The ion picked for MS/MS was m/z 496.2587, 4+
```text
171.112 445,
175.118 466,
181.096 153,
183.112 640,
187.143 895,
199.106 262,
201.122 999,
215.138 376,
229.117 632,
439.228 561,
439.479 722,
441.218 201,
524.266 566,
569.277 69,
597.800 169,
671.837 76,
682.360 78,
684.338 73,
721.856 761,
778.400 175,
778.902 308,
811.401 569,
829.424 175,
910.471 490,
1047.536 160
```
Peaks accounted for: internal PT-CO (171.112); y1 (175.118); internal PT-H2O (181.096); internal TL-CO (187.143); internal PT (199.106); a2 (201.122); internal TL (215.138); b2 (229.117); y14++++ (439.228); y14++++ isotope (439.479); y3 (441.218); y8++ (524.266); y4 (569.277); y9++ (597.800); y5 (682.360); y11++ (721.856); y12++ (778.400); y12++ isotope (778.902); y6 (811.401); y7 (910.471); y8 (1047.536)
First choice: LDPTLTFFHVELQHER
Match confidence: 99%
Also possible: nothing close
Elemental formula: C91H136N24O26; Precursor error: -0.0 ppm; Matched intensity: 90%; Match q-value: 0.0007; Measured neutral mass: 1981.006 Da; Residues whose order the peaks leave open: L1-D2, P3-T4, T6-F7, H14-E15

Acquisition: Recorded for this sample: organism: Homo sapiens; material: dental calculus (archaeological); extract: SP3 protein extraction, trypsin digest. Protease used: trypsin. The measurements were made on Q Exactive.